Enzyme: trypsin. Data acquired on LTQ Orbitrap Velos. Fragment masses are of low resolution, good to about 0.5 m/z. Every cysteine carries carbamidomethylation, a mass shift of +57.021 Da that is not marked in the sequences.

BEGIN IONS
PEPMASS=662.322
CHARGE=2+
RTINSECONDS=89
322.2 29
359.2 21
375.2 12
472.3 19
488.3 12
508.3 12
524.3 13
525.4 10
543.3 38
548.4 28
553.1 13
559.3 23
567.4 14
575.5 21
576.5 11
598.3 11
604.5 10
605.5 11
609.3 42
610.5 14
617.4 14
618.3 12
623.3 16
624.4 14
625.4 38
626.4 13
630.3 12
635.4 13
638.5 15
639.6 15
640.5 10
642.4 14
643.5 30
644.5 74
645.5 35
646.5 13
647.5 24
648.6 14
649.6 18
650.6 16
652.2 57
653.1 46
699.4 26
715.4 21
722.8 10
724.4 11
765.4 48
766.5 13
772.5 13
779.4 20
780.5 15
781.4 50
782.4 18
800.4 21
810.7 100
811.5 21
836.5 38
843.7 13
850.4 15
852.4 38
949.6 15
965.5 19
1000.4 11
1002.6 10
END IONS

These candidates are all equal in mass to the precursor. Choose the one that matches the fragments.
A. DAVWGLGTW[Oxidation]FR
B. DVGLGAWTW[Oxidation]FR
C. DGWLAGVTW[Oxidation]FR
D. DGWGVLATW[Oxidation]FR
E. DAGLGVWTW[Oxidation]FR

C, i.e. DGWLAGVTW[Oxidation]FR. The b and y ions that match come to 10 for A, 8 for B, 15 for C, 10 for D and 8 for E.

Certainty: probable
Identified fragments: 322.2 y2, 359.2 b3, 472.3 b4, 524.3 y3, 543.3 b5, 625.4 y4, 626.4 y4 iso1, 699.4 b7, 724.4 y5, 781.4 y6, 800.4 b8, 852.4 y7, 965.5 y8, 1002.6 b9